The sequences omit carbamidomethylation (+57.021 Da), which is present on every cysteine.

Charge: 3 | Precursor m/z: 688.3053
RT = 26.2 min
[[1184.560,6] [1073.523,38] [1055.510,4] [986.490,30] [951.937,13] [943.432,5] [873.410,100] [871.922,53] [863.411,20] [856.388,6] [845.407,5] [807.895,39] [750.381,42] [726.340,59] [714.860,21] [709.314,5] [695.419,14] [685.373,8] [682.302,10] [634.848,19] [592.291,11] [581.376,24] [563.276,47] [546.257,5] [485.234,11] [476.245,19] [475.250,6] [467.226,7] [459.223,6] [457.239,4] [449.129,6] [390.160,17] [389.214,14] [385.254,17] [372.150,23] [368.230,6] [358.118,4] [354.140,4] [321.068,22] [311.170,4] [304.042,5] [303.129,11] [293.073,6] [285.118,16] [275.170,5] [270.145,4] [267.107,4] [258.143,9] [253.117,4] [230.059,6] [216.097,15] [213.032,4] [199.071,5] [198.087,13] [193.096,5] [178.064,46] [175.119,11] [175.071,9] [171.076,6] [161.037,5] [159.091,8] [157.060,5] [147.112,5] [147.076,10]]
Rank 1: none found
Observed mass: 2061.894 Da

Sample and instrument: The proteins had been digested by trypsin. The spectra come from Q Exactive, and fragmentation was by HCD.